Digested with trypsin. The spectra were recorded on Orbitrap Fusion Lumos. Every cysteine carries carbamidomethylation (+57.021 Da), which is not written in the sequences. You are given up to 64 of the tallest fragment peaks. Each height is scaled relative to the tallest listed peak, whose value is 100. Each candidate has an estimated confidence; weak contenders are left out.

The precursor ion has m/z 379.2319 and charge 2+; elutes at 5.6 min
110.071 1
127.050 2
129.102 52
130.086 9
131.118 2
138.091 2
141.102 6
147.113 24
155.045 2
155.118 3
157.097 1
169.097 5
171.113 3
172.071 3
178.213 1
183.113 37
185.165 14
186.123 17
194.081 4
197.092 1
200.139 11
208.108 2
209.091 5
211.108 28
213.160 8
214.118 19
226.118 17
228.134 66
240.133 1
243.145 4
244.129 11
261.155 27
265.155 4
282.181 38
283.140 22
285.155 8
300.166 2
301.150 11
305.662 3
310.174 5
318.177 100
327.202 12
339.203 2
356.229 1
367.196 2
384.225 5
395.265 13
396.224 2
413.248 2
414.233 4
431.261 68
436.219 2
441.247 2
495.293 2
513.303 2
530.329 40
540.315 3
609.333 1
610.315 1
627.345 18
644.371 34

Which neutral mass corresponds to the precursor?
Multiplying (m/z − 1.00728) by 2 gives a neutral mass of 756.449 Da.

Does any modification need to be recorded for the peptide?
Yes, acetylation on the N-terminus.

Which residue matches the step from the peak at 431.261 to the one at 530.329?
Observed difference: 99.068. Matching residue: valine (V). Residue mass: 99.068.

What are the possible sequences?
(ac)-GKVNVAK [0.85]; GK(ac)VNVAK [0.10]

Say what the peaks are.
  147.113 y1 +K
  431.261 y4 +NVA
  530.329 y5 +V
  228.134 b2 +(ac)-GK
  327.202 b3 +V
  441.247 b4 +N
  540.315 b5 +V
  129.102 y1-18
  130.086 y1-17
  413.248 y4-18
  414.233 y4-17
  513.303 y5-17
  211.108 b2-17
  310.174 b3-17
  200.139 a2
  285.155 int NVA
  384.225 int VNVA

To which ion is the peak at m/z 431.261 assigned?
The peak at m/z 431.261 is assigned to y4, which represents the last 4 residues (NVAK), charge 1+.

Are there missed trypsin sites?
Missed sites: 1, after K2.